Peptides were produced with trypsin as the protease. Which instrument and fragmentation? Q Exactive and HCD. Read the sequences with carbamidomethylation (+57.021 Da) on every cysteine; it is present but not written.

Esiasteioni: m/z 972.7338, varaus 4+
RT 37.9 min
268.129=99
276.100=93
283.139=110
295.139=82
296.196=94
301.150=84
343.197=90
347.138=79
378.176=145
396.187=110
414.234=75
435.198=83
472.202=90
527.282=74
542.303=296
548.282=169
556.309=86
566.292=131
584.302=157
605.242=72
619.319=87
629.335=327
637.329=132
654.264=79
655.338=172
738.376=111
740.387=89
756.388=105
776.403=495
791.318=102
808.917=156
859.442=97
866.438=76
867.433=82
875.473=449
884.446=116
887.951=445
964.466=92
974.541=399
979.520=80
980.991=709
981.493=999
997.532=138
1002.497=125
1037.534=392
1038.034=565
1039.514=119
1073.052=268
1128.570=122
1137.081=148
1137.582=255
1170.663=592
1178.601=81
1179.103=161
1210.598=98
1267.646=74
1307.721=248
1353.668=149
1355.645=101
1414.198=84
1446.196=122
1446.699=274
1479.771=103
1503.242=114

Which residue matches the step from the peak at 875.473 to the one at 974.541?
They sit 99.068 apart, and that matches valine (V) (residue mass 99.068).

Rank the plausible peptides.
- AGPSTGLATQIGEGDLM[+15.9949]QAIWGTHGDHPVVVFSPGNVR | almost certain, 99%

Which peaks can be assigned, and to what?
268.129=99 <unassigned>
276.100=93 <internal M[+15.9949]Q>
283.139=110 <internal ATQ-H2O>
295.139=82 <b4-H2O>
296.196=94 <internal PVV>
301.150=84 <internal ATQ>
343.197=90 <internal TQI>
347.138=79 <internal M[+15.9949]QA>
378.176=145 <unassigned>
396.187=110 <b5-H2O>
414.234=75 <internal LATQ>
435.198=83 <unassigned>
472.202=90 <unassigned>
527.282=74 <internal PSTGLA>
542.303=296 <y5>
548.282=169 <unassigned>
556.309=86 <a7>
566.292=131 <b7-H2O>
584.302=157 <b7>
605.242=72 <unassigned>
619.319=87 <unassigned>
629.335=327 <y6>
637.329=132 <b8-H2O>
654.264=79 <unassigned>
655.338=172 <b8>
738.376=111 <b9-H2O>
740.387=89 <y14++>
756.388=105 <b9>
776.403=495 <y7>
791.318=102 <unassigned>
808.917=156 <y15++>
859.442=97 <y16++>
866.438=76 <b10-H2O>
867.433=82 <unassigned>
875.473=449 <y8>
884.446=116 <b10>
887.951=445 <y17++>
964.466=92 <y27+++>
974.541=399 <y9>
979.520=80 <b11-H2O>
980.991=709 <y18++>
981.493=999 <y18++ isotope>
997.532=138 <b11>
1002.497=125 <unassigned>
1037.534=392 <y19++>
1038.034=565 <y19++ isotope>
1039.514=119 <unassigned>
1073.052=268 <y20++>
1128.570=122 <y21-NH3++>
1137.081=148 <y21++>
1137.582=255 <y21++ isotope>
1170.663=592 <y11>
1178.601=81 <y22-CH4SO++>
1179.103=161 <y22-CH4SO++ isotope>
1210.598=98 <y22++>
1267.646=74 <unassigned>
1307.721=248 <y12>
1353.668=149 <unassigned>
1355.645=101 <b15>
1414.198=84 <y27-CH4SO++>
1446.196=122 <y27++>
1446.699=274 <y27++ isotope>
1479.771=103 <y14>
1503.242=114 <unassigned>